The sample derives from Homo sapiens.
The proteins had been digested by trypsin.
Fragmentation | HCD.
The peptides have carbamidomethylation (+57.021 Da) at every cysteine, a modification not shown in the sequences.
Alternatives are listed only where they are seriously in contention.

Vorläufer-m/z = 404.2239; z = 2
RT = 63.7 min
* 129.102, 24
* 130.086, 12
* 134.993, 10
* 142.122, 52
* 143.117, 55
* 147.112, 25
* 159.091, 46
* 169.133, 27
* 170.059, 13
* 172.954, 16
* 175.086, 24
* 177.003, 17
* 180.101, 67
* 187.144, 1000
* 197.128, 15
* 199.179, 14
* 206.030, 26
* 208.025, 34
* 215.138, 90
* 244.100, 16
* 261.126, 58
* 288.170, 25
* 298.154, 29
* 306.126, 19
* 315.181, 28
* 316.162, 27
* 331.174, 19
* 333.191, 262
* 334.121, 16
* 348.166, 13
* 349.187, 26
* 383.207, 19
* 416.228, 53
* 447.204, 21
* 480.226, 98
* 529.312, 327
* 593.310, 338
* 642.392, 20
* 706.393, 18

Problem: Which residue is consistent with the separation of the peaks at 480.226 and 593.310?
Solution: Difference 113.084, in line with leucine or isoleucine (L/I) (residue mass 113.084).

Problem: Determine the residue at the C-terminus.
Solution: K = lysine.

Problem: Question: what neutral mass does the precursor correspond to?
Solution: Applying (m/z − 1.00728) × 2 yields 806.433 Da.

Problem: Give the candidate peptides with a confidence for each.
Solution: TIIM[+15.9949]WK
Certainty: secure

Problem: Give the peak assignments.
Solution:
ion	m/z
a2	187.144
y4	593.310
y4-64	529.312
y2	333.191
y3	480.226
b2	215.138
IM[+15.9949] internal	261.126
y3-64	416.228
imm. W	159.091
y2-18	315.181
y2-17	316.162
y1	147.112
y1-18	129.102
IM[+15.9949]W internal	447.204
y5-64	642.392
M[+15.9949]W-28 internal	306.126
y5	706.393
M[+15.9949]W internal	334.121
b2-18	197.128
y1-17	130.086

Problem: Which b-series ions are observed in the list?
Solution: b2.

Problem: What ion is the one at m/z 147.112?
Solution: That peak, m/z 147.112, is y1: the last residue (K), charge 1+.

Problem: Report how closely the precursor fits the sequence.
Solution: The mass error is -3.5 ppm, as the calculated m/z is 404.2253.

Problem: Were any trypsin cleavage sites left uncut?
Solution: The peptide contains none.